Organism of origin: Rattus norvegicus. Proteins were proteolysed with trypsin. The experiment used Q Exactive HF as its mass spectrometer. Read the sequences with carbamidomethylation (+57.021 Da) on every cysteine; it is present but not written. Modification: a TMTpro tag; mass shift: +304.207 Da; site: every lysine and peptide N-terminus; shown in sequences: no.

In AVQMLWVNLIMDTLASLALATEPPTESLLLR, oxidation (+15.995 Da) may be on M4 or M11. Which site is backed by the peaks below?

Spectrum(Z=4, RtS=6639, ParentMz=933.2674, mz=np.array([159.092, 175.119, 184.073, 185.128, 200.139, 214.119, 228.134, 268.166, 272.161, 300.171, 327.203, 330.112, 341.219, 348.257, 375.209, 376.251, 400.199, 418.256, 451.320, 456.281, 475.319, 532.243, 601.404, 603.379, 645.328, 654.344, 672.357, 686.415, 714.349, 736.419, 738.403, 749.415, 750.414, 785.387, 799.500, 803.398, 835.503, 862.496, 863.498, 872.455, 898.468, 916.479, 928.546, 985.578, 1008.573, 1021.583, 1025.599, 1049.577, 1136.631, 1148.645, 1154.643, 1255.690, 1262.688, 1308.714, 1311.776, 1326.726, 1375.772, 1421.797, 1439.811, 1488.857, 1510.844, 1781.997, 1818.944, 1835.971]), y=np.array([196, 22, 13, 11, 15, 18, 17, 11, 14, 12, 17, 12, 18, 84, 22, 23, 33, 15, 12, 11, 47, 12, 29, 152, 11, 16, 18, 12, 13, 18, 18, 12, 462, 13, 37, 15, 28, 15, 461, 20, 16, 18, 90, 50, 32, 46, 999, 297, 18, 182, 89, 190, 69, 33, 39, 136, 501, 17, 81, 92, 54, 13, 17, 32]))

Supporting ion data: b_4 at 750.414, b_5 at 863.498 and b_9 at 1375.772. Fit: M4, not M11. The site is M4, that is, AVQM(+15.99)LWVNLIMDTLASLALATEPPTESLLLR.

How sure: near certain, 99%
Fragment matches: immonium W (159.092), y_1 (175.119), internal LA (185.128), internal VQ-CO (200.139), internal VN (214.119), internal VQ (228.134), internal LAS (272.161), internal LW (300.171), internal VNL (327.203), internal NLI (341.219), a_1 (348.257), b_1 (376.251), internal WVN (400.199), b_2 (475.319), y_5 (601.404), b_3 (603.379), b_4-CH4SO (686.415), b_4 (750.414), b_5-CH4SO (799.500), a_5 (835.503), b_5 (863.498), y_8 (928.546), b_6-CH4SO (985.578), y_9-NH3 (1008.573), a_6 (1021.583), y_9 (1025.599), b_6 (1049.577), y_10-H2O (1136.631), b_7 (1148.645), y_10 (1154.643), y_11 (1255.690), b_8 (1262.688), y_12-H2O (1308.714), b_9-CH4SO (1311.776), y_12 (1326.726), b_9 (1375.772), y_13-H2O (1421.797), y_13 (1439.811), b_10 (1488.857), y_14 (1510.844), y_17 (1781.997), b_13-NH3 (1818.944), b_13 (1835.971)